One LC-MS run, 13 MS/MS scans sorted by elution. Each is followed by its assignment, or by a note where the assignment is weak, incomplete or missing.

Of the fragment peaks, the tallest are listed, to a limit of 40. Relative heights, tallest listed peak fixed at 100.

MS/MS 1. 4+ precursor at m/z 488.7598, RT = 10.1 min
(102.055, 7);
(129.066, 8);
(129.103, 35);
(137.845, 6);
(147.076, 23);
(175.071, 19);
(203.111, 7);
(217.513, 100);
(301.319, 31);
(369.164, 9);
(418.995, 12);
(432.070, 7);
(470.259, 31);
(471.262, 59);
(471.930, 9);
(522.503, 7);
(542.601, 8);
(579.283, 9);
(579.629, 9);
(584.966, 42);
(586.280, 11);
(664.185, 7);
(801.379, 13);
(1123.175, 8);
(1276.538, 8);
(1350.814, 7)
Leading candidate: no confident match

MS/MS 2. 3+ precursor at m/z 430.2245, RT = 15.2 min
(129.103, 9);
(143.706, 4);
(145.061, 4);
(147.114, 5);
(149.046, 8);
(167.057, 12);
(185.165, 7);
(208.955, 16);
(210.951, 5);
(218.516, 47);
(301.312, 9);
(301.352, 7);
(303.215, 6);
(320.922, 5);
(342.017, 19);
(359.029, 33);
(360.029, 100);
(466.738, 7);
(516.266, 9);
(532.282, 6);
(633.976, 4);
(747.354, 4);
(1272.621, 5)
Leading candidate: no confident match

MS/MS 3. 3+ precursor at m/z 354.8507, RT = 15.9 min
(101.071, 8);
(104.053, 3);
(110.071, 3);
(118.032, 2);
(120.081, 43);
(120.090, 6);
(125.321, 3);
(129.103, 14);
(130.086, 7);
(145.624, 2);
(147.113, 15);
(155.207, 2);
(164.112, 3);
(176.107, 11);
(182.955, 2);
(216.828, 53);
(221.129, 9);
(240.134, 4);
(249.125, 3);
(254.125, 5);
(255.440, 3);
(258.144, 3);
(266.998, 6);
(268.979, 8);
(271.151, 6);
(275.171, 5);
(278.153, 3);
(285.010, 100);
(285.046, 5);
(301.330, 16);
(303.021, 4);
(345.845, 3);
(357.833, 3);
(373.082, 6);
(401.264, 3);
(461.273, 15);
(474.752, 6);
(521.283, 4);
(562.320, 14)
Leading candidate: unassigned

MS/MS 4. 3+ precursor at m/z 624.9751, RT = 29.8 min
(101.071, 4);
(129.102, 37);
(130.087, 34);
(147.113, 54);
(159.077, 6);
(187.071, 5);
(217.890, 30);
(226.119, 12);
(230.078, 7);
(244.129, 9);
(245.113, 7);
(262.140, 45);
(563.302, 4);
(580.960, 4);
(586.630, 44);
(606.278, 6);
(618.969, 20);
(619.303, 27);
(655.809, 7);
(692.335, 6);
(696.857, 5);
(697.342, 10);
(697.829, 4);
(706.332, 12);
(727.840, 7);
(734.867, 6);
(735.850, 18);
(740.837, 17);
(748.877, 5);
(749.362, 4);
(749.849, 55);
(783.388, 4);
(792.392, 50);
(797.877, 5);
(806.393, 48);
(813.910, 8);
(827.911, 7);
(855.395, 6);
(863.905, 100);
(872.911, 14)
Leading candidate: DNSFSRSRSSSVTSIDK
Confidence: fairly high, 90%
Close rivals: n/a
Mass error: +3.3 ppm
Bond coverage: 8 of 16
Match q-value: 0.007
Order taken from the database: S3-S11
Annotated peaks: 129.10 (y1-18), 130.09 (y1-17), 147.11 (y1), 230.08 (b2), 244.13 (y2-18), 245.11 (y2-17), 262.14 (y2), 563.30 (y5), 586.63 (y16^3+), 606.28 (b11^2+), 618.97 (precursor-18^3+), 619.30 (precursor-17^3+), 655.81 (b12^2+), 696.86 (y13-17^2+), 706.33 (b13^2+), 740.84 (b14-18^2+), 749.85 (b14^2+), 797.88 (b15-17^2+), 806.39 (b15^2+), 813.91 (y15-17^2+), 855.40 (b16-17^2+), 863.91 (b16^2+)

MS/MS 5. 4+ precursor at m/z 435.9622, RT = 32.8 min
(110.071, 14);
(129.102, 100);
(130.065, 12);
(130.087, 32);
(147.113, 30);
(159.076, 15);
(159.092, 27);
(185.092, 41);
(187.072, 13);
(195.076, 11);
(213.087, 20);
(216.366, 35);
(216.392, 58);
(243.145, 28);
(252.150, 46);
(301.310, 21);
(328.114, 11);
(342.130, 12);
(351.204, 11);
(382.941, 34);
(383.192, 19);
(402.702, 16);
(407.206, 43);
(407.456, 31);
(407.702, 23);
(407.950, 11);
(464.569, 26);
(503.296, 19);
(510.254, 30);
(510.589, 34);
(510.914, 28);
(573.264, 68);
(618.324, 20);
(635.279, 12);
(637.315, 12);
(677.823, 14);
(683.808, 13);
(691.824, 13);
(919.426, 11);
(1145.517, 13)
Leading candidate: unassigned
A peptide near this m/z would explain some peaks: DPDAAKPEDWDERAK, charge 4, m/z 436.46; its peaks: 147.11 (y1), 213.09 (b2), 328.11 (b3), 503.30 (y4), 618.32 (y5), 919.43 (y7), 1145.52 (y9)

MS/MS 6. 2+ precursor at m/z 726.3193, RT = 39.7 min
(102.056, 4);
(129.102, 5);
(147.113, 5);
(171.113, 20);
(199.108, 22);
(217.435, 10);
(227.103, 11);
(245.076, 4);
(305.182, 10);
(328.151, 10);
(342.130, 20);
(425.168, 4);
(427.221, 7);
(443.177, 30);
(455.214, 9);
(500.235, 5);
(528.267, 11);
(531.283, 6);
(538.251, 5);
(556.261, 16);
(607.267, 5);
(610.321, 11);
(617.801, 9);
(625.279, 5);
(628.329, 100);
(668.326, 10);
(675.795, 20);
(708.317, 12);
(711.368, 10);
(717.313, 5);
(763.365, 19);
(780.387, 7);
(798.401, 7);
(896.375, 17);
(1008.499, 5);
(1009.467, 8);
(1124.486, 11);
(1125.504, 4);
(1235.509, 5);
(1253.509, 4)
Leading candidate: EDPSENSQSSMIK
Confidence: low, 60%
Close rivals: another sequence or form (low, 40%)
Annotated peaks: 102.06 (a1), 129.10 (y1-18), 147.11 (y1), 245.08 (b2), 342.13 (b3), 717.31 (precursor-18^2+), 763.37 (y7-17), 780.39 (y7)

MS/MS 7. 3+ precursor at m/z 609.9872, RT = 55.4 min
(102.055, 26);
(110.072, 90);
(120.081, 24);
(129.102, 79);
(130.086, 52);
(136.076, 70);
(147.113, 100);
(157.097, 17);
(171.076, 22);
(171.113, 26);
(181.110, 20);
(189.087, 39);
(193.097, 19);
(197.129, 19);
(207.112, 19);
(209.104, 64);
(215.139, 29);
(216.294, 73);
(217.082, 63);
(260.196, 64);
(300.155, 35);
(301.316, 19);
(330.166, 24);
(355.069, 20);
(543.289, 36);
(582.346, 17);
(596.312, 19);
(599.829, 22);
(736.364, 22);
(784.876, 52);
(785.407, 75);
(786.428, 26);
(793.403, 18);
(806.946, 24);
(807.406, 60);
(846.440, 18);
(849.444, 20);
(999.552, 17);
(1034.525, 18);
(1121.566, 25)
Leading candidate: no confident match

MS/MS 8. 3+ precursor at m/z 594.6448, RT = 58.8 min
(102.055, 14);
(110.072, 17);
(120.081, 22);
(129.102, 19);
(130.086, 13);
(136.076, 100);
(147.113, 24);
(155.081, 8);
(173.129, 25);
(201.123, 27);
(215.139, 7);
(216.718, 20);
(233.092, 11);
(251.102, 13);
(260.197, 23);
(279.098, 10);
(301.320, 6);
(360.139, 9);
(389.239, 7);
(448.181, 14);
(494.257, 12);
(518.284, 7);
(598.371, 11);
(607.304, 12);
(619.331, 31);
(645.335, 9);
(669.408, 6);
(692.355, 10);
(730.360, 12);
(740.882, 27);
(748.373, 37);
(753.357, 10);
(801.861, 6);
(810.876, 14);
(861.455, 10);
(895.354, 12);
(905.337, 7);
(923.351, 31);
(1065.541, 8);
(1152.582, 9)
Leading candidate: QAKAGLGDWTGQALTHK
Confidence: low, 60%
Close rivals: another sequence or form (low, 40%)
Annotated peaks: 110.07 (Imm-H), 129.10 (y1-18), 130.09 (y1-17), 147.11 (y1), 607.30 (b12^2+), 692.36 (y13^2+), 740.88 (b15-18^2+)
Apparently also in the isolation window: YDTDHSGFIETEELK, charge 3, m/z 595.27; its peaks: 260.20 (y2), 279.10 (b2), 389.24 (y3), 518.28 (y4), 619.33 (y5), 748.37 (y6), 861.46 (y7), 923.35 (b8), 1065.54 (y9), 1152.58 (y10)

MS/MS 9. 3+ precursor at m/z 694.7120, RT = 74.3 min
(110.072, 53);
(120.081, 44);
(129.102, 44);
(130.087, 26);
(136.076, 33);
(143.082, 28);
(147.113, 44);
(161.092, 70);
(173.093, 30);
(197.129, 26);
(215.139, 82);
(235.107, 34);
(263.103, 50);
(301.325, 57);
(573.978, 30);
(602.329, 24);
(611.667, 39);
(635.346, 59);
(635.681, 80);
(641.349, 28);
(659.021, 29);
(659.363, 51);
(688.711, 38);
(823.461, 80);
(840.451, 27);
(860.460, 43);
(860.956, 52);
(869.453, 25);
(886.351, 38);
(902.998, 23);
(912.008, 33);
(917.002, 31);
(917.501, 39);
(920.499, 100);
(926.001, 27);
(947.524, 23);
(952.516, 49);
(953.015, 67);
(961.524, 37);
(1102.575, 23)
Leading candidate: ELGHSTQQFRRVLGQLAAA
Confidence: fairly high, 85%
Close rivals: another sequence or form (very low, 15%)
Mass error: +0.6 ppm
Bond coverage: 5 of 18
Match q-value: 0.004
Order taken from the database: E1-L2, G3-H4, S5-Q15
Annotated peaks: 110.07 (Imm-H), 120.08 (Imm-F), 143.08 (y2-18), 161.09 (y2), 215.14 (a2), 688.71 (precursor-18^3+), 823.46 (y15^2+), 860.46 (b15-18^2+), 860.96 (b15-18^2+ 13C), 869.45 (b15^2+), 917.00 (b16-18^2+), 917.50 (b16-18^2+ 13C), 920.50 (y17^2+), 926.00 (b16^2+), 952.52 (b17-18^2+), 953.02 (b17-17^2+), 961.52 (b17^2+)

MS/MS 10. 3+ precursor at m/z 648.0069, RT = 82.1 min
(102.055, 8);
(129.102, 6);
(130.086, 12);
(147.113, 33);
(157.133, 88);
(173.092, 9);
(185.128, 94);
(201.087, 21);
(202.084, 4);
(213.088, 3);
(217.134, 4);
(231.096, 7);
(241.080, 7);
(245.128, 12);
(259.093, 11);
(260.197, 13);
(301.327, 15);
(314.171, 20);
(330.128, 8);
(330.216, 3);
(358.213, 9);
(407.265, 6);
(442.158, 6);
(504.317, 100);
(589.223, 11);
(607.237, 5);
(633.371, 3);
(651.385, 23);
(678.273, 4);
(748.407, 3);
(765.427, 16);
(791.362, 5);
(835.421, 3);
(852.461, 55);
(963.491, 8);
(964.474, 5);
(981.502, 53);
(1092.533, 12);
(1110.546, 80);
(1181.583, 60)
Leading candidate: no peptide assigned
A peptide near this m/z would explain some peaks: IAEESNFPFIK, charge 2, m/z 647.84; its peaks: 147.11 (y1), 185.13 (b2), 260.20 (y2), 314.17 (b3), 407.27 (y3), 504.32 (y4), 651.39 (y5), 765.43 (y6), 791.36 (b7), 852.46 (y7), 981.50 (y8), 1110.55 (y9), 1181.58 (y10)

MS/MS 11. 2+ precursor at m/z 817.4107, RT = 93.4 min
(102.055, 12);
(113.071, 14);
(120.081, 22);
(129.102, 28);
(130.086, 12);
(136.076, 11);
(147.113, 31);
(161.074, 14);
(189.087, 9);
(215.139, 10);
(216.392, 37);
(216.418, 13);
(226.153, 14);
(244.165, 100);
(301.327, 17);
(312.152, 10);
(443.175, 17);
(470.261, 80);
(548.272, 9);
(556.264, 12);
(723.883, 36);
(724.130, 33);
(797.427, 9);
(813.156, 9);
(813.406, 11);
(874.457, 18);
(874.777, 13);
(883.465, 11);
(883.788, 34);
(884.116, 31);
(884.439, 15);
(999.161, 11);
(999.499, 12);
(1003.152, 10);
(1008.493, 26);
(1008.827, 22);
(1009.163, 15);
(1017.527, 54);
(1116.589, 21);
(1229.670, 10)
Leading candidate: no reliable match

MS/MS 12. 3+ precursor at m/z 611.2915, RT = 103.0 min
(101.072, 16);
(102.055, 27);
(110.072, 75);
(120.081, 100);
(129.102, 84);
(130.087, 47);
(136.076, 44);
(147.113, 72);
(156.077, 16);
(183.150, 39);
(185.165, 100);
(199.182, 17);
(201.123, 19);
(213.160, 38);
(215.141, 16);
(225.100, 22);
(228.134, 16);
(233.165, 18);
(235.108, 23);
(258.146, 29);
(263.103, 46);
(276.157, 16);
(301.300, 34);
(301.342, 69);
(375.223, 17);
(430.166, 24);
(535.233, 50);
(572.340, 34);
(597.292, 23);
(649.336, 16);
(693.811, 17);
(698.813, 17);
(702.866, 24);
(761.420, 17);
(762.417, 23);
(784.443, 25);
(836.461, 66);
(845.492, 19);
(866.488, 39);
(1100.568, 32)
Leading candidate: unidentified

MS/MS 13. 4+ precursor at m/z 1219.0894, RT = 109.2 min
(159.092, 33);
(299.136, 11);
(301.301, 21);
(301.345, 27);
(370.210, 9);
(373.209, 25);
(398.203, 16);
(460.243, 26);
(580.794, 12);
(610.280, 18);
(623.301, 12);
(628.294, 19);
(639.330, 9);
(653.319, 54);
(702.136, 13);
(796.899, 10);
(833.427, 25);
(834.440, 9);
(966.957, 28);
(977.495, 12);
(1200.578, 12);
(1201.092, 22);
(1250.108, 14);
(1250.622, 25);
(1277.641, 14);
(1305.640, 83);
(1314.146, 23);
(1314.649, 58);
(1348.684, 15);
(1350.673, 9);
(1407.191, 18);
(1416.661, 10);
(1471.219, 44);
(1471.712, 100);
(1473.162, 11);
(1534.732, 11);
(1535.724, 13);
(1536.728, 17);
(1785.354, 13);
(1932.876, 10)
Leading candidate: no confident match

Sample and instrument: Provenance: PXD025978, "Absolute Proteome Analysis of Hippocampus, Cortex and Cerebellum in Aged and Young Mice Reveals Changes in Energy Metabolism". Source species: Mus musculus. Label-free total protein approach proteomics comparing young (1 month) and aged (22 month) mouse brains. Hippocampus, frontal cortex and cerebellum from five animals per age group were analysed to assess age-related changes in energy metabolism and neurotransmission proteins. Sample details: strain: C57BL/10J; extract: SDS lysate, MED FASP LysC and trypsin digest. Cleavage enzyme: trypsin. Instrument: Q Exactive HF, HCD.